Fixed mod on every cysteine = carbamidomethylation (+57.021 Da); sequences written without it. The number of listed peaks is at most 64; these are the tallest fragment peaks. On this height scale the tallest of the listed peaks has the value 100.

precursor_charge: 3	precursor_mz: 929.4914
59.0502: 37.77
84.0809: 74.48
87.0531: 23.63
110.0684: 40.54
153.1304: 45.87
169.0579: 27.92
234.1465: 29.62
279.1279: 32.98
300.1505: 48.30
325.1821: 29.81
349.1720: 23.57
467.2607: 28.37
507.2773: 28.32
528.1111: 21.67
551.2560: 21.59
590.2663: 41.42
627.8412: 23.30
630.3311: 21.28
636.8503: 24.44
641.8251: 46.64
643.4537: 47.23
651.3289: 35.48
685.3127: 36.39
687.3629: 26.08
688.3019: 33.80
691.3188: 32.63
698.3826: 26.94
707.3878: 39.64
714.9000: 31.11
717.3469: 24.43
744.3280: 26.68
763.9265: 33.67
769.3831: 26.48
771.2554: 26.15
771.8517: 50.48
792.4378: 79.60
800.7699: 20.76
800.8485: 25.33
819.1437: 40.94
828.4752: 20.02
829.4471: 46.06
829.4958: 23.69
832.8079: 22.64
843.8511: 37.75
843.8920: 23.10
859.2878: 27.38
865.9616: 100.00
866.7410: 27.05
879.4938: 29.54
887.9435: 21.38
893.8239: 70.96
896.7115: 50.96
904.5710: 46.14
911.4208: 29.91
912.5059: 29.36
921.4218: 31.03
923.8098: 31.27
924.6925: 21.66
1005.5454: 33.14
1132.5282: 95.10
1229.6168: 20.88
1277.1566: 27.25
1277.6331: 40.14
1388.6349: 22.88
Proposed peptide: ALNDHHVLLEGTLLKPNMVTPGSDSK
Confidence: probable
Not ruled out: none close
Mods: none
Molecular formula: C121H200N34O39S
Calculated monoisotopic mass: 2785.4433 Da
Intensity explained: 30%
Neutral mass: 2785.452 Da
Order taken from the database: A1-H5, H6-L9, E10-L13, P16-N17, M18-V19, P21-S23, S25-K26
Fragment ions:
59.0502: 37.77 [n/a]
84.0809: 74.48 [Imm-K-NH3]
87.0531: 23.63 [n/a]
110.0684: 40.54 [Imm-H]
153.1304: 45.87 [n/a]
169.0579: 27.92 [n/a]
234.1465: 29.62 [y2]
279.1279: 32.98 [n/a]
300.1505: 48.30 [n/a]
325.1821: 29.81 [n/a]
349.1720: 23.57 [y3]
467.2607: 28.37 [n/a]
507.2773: 28.32 [b9++]
528.1111: 21.67 [n/a]
551.2560: 21.59 [b5]
590.2663: 41.42 [y6]
627.8412: 23.30 [n/a]
630.3311: 21.28 [n/a]
636.8503: 24.44 [n/a]
641.8251: 46.64 [b12-H2O++]
643.4537: 47.23 [n/a]
651.3289: 35.48 [n/a]
685.3127: 36.39 [n/a]
687.3629: 26.08 [y13++]
688.3019: 33.80 [n/a]
691.3188: 32.63 [y7]
698.3826: 26.94 [b13-H2O++]
707.3878: 39.64 [b13++]
714.9000: 31.11 [n/a]
717.3469: 24.43 [n/a]
744.3280: 26.68 [n/a]
763.9265: 33.67 [b14++]
769.3831: 26.48 [b7-H2O]
771.2554: 26.15 [n/a]
771.8517: 50.48 [n/a]
792.4378: 79.60 [n/a]
800.7699: 20.76 [n/a]
800.8485: 25.33 [n/a]
819.1437: 40.94 [n/a]
828.4752: 20.02 [n/a]
829.4471: 46.06 [n/a]
829.4958: 23.69 [n/a]
832.8079: 22.64 [n/a]
843.8511: 37.75 [n/a]
843.8920: 23.10 [n/a]
859.2878: 27.38 [n/a]
865.9616: 100.00 [n/a]
866.7410: 27.05 [n/a]
879.4938: 29.54 [n/a]
887.9435: 21.38 [n/a]
893.8239: 70.96 [n/a]
896.7115: 50.96 [n/a]
904.5710: 46.14 [n/a]
911.4208: 29.91 [n/a]
912.5059: 29.36 [n/a]
921.4218: 31.03 [y9]
923.8098: 31.27 [precursor-NH3+++]
924.6925: 21.66 [n/a]
1005.5454: 33.14 [n/a]
1132.5282: 95.10 [y11]
1229.6168: 20.88 [n/a]
1277.1566: 27.25 [b24++]
1277.6331: 40.14 [n/a]
1388.6349: 22.88 [n/a]

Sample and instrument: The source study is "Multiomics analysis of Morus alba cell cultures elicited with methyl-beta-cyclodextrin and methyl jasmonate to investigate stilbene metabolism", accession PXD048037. Sample species: Morus alba. Conditions of this sample: material: suspension culture cells; extract: total protein, phenol extraction, tryptic digest; time: 24 h. The peptides come from proteins digested with trypsin. Instrument used: 6550 iFunnel Q-TOF LC/MS. Fragmentation used: CID.